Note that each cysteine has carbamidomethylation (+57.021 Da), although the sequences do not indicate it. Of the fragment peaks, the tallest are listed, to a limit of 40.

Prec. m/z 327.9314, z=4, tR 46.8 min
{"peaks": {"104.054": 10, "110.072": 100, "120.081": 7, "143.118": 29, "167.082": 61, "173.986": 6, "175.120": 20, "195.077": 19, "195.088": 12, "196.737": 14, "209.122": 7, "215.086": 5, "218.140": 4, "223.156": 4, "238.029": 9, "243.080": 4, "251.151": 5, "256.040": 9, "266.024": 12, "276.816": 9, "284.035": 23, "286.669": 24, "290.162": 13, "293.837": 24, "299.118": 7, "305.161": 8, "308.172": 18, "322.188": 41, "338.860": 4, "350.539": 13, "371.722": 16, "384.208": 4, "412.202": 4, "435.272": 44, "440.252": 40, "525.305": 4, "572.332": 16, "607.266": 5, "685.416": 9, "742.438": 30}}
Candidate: QMGLHGLHLFR
Certainty: 0.99
Calculated monoisotopic mass: 1307.6921 Da
Mass error: +3.4 ppm
Intensity explained: 68%
Backbone bonds with an ion: 8 of 10
Organism: Homo sapiens
Labelled peaks:
104.054: immonium M
110.072: immonium H
120.081: immonium F
175.120: y1
195.088: HG internal
218.140: y3(2+)
223.156: LH-CO internal
243.080: b2-NH3
251.151: LH internal
286.669: y4(2+)
293.837: y7(3+)
299.118: b3-H2O
305.161: y2-NH3
308.172: GLH internal
322.188: y2
350.539: y9(3+)
371.722: y6(2+)
412.202: b4-H2O
435.272: y3
440.252: y7(2+)
525.305: y9(2+)
572.332: y4
607.266: b6-NH3
685.416: y5
742.438: y6

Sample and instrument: The sample derives from Homo sapiens. Experimental condition: strain: HEK293; material: cells; fraction: 13. Proteins were cut into peptides with trypsin. The peptide ions were fragmented by HCD.